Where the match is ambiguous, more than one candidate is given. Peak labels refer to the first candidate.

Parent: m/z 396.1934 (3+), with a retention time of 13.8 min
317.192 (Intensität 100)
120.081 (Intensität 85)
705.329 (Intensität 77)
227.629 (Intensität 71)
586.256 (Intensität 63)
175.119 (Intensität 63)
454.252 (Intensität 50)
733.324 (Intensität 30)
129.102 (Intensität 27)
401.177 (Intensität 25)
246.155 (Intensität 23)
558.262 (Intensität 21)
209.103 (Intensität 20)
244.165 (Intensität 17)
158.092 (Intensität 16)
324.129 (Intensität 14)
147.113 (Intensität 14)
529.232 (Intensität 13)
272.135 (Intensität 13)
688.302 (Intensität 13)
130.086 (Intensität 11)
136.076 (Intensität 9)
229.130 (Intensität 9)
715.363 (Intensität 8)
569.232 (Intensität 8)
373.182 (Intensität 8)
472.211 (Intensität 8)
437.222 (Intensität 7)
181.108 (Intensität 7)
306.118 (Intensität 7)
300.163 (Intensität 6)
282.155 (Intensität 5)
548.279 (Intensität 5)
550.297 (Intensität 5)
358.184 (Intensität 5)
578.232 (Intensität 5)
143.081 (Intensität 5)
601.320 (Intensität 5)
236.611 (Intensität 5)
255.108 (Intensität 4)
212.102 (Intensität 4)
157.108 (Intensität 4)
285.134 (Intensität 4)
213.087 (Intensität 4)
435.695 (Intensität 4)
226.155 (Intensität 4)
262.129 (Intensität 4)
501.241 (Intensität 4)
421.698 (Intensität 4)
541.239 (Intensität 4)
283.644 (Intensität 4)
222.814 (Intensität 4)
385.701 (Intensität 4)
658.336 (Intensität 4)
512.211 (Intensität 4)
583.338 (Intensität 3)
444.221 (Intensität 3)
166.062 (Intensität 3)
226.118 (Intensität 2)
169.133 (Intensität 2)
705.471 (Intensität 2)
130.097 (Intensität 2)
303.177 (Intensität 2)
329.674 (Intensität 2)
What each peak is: 317.192 -> y3, 120.081 -> imm F, 705.329 -> a7, 227.629 -> y4 2+, 586.256 -> b6, 175.119 -> y1, 454.252 -> y4, 733.324 -> b7, 401.177 -> b3, 246.155 -> y2, 558.262 -> a6, 209.103 -> HA internal, 158.092 -> y1-NH3, 529.232 -> b5, 272.135 -> b2, 229.130 -> y2-NH3, 715.363 -> y7, 569.232 -> b6-NH3, 373.182 -> a3, 472.211 -> b4, 437.222 -> y4-NH3, 181.108 -> HA-CO internal, 300.163 -> y3-NH3, 358.184 -> y7 2+, 143.081 -> AA internal, 601.320 -> y5, 236.611 -> b4 2+, 255.108 -> b2-NH3, 157.108 -> y1-H2O, 285.134 -> FH internal, 435.695 -> b8 2+, 501.241 -> a5, 658.336 -> y6, 512.211 -> b5-NH3, 444.221 -> a4, 329.674 -> y6 2+
Best candidate: RDEAGGFHAAR
Chance of being right: 99%
Mods: none
Monoisotopic mass: 1185.5639 Da
Precursor mass error: -4.7 ppm
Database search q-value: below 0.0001
Order taken from the database: R1-D2

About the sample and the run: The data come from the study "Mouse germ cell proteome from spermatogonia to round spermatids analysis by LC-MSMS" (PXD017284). The sample was sourced from Mus musculus. Sample conditions: material: male germ cells; time: round spermatids; fraction: fraction 1. Digestion was done with trypsin. How were the spectra acquired? On Q Exactive HF, using HCD.